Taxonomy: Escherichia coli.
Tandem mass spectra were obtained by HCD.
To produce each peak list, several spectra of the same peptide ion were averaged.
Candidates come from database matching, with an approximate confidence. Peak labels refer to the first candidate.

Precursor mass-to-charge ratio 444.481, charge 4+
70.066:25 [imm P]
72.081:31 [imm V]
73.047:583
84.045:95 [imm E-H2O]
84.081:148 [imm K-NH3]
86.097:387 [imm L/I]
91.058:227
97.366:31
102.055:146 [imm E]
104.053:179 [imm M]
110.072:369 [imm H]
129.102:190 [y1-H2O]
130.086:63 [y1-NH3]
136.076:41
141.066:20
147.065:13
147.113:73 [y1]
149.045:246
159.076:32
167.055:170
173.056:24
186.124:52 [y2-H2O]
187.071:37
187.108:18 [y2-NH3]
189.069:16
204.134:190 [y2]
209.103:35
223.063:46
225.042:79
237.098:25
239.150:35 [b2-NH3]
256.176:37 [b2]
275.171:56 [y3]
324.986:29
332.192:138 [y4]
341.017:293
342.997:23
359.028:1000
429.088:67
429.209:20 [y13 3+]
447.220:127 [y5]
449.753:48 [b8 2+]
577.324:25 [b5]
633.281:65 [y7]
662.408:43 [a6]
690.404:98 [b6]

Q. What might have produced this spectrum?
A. VRPHSIHALMGEN(+0.98)GAGK
Confidence: 99%

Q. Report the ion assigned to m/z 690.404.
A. Peak at m/z 690.404, assigned b6: the first 6 residues (VRPHSI), charge 1+.

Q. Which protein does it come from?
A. Galactose/methyl galactoside import ATP-binding protein MglA (mglA, P0AAG8), residues 36 to 52.

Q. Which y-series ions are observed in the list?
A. y1, y2, y3, y4, y5, y7 and y13.

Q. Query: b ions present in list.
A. b2, b5, b6 and b8.